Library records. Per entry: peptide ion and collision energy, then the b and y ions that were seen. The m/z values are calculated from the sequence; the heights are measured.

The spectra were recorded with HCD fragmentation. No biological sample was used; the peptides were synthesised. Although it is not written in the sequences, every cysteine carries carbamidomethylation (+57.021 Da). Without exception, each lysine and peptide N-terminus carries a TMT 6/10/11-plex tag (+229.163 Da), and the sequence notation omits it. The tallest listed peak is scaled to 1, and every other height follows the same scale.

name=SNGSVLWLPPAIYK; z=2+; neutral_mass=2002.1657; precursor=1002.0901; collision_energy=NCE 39
917.57 [1.000] "y6"
787.45 [0.890] "b6"
674.37 [0.620] "b5"
539.34 [0.460] "y2"
575.30 [0.460] "b4"
376.28 [0.400] "y1"
973.53 [0.390] "b7"
820.51 [0.260] "y5"
1086.61 [0.200] "b8"
652.42 [0.160] "y3"
317.20 [0.110] "b1"
431.25 [0.110] "b2"
488.27 [0.100] "b3"
723.46 [0.090] "y4"
1030.65 [0.080] "y7"
1216.73 [0.020] "y8"

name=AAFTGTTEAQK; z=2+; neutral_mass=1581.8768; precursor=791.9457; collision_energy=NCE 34
376.28 [1.000] "y1"
301.21 [0.990] "b1"
372.24 [0.960] "b2"
575.37 [0.640] "y3"
519.31 [0.550] "b3"
963.53 [0.510] "y7"
620.36 [0.420] "b4"
1008.52 [0.400] "b8"
504.33 [0.360] "y2"
1064.58 [0.340] "y8"
1282.68 [0.270] "y10"
778.43 [0.260] "b6"
1211.65 [0.260] "y9"
1079.56 [0.250] "b9"
677.38 [0.230] "b5"
704.41 [0.210] "y4"
906.51 [0.190] "y6"
1207.62 [0.190] "b10"
879.48 [0.180] "b7"
805.46 [0.170] "y5"

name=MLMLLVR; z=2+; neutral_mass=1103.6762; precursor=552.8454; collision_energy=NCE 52
474.29 [1.000] "b2"
605.34 [0.830] "b3"
175.12 [0.770] "y1"
361.21 [0.580] "b1"
718.42 [0.200] "b4"
274.19 [0.070] "y2"
387.27 [0.040] "y3"
500.36 [0.030] "y4"
631.40 [0.030] "y5"
744.48 [0.030] "y6"

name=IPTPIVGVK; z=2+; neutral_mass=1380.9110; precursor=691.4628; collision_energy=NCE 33
1039.67 [1.000] "y8"
343.25 [0.910] "b1"
841.57 [0.280] "y6"
532.37 [0.230] "y3"
376.28 [0.150] "y1"
631.43 [0.150] "y4"
421.29 [0.120] "y6^2+"
541.35 [0.100] "b3"
475.34 [0.050] "y2"
520.34 [0.040] "y8^2+"
751.49 [0.040] "b5"
850.56 [0.040] "b6"
942.62 [0.040] "y7"
1006.65 [0.030] "b8"
440.31 [0.020] "b2"
744.52 [0.020] "y5"
907.58 [0.020] "b7"
471.81 [0.010] "y7^2+"

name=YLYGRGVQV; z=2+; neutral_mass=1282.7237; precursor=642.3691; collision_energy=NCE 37
393.23 [1.000] "b1"
506.32 [0.800] "b2"
441.76 [0.490] "b5^2+"
583.83 [0.430] "b8^2+"
891.50 [0.400] "y8"
669.38 [0.380] "b3"
246.14 [0.290] "y2"
778.42 [0.270] "y7"
726.40 [0.210] "b4"
615.36 [0.190] "y6"
470.27 [0.180] "b6^2+"
519.80 [0.180] "b7^2+"
118.09 [0.070] "y1"
558.34 [0.040] "y5"
1038.59 [0.030] "b7"
939.52 [0.020] "b6"
345.21 [0.010] "y3"
402.23 [0.010] "y4"